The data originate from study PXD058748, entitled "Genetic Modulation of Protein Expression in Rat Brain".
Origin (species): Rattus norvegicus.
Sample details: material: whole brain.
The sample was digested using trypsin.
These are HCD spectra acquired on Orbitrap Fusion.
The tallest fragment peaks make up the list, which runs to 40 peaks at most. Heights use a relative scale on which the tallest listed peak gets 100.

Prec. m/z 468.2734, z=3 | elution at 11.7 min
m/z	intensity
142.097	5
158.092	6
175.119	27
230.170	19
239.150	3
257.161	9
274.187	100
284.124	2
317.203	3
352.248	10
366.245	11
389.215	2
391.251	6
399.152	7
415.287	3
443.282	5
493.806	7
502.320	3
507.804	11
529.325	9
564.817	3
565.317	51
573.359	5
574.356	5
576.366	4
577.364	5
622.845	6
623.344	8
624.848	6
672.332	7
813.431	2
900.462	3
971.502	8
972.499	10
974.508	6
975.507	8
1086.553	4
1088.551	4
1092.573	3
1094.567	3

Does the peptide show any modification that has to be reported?
Yes, it bears a TMT 6/10/11-plex tag on the N-terminus and a TMT 6/10/11-plex tag on K3.

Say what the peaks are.
158.092  y1-NH3
175.119  y1
230.170  intact tag
257.161  y2-NH3
274.187  y2
284.124  internal PGE
317.203  b1
366.245  b3++
389.215  y3
399.152  internal PGED
415.287  internal GK[TMT6plex]
443.282  b5++
507.804  b6++
565.317  b7++
672.332  y6

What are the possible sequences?
* [TMT6plex]-SGK[TMT6plex]PGEDVR: high

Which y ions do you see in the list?
y1, y2, y3 and y6.

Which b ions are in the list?
b1, b3, b5, b6 and b7.

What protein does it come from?
Succinyl-CoA:3-ketoacid coenzyme A transferase 1, mitochondrial (Oxct1, B2GV06), residues 294 to 302.

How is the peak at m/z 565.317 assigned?
The peak at m/z 565.317 comes from b7++, that is, the first 7 residues (SGKPGED), charge 2+.